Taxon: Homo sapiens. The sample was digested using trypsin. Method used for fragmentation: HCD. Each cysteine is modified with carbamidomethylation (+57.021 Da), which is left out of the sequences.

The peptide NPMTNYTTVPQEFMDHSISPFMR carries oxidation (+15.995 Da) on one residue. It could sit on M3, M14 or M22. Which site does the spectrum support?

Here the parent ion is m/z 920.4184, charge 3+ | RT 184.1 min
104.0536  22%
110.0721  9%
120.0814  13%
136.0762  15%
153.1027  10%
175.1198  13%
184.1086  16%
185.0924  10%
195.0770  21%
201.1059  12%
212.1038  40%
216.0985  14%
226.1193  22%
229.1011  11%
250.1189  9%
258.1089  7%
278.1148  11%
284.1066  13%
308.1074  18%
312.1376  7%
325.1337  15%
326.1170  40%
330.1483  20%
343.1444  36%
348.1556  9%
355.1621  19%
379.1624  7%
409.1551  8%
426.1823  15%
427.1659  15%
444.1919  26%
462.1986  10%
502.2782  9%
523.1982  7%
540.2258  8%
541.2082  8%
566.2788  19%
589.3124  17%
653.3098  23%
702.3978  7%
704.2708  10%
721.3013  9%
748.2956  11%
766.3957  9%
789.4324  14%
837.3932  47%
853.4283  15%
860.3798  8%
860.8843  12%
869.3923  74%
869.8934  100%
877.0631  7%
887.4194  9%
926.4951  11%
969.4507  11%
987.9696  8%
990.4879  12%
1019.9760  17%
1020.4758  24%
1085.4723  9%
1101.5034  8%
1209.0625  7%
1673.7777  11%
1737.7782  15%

NPMTNYTTVPQEFMDHSISPFM[Oxidation]R, with M22 as the site. y4 at 566.2788, y5 at 653.3098 and y7 at 853.4283 can be matched with the modification on M22, but not with it on M14. Evidence: b3 at 343.1444, b4 at 444.1919 and y14²⁺ at 869.3923. Fits M22. Does not fit M3.

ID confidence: high
Fragment ions: 104.0536: imm(M), 110.0721: imm(H), 120.0814: imm(F), 136.0762: imm(Y), 175.1198: y1, 184.1086: a2, 185.0924: internal SP, 195.0770: b2-NH3, 201.1059: internal PM-CO, 212.1038: b2, 216.0985: internal TN, 226.1193: internal PQ, 229.1011: internal PM, 250.1189: internal NY-CO, 258.1089: internal QE, 278.1148: internal NY, 312.1376: internal PMT-H2O, 325.1337: b3-H2O, 326.1170: b3-NH3, 330.1483: internal PMT, 343.1444: b3, 355.1621: internal PQE, 379.1624: internal TNY, 426.1823: b4-H2O, 427.1659: b4-NH3, 444.1919: b4, 502.2782: y4-CH4SO, 540.2258: b5-H2O, 541.2082: b5-NH3, 566.2788: y4, 589.3124: y5-CH4SO, 653.3098: y5, 702.3978: y6-CH4SO, 704.2708: b6-NH3, 721.3013: b6, 748.2956: internal PQEFMD, 766.3957: y6, 789.4324: y7-CH4SO, 837.3932: y14-CH4SO²⁺, 853.4283: y7, 860.3798: y14-H2O²⁺, 860.8843: y14-NH3²⁺, 869.3923: y14²⁺, 869.8934: y14²⁺ 13C, 969.4507: y16²⁺, 990.4879: y8, 1019.9760: y17²⁺, 1020.4758: y17²⁺ 13C, 1101.5034: y18²⁺, 1209.0625: y20²⁺, 1673.7777: y14-CH4SO, 1737.7782: y14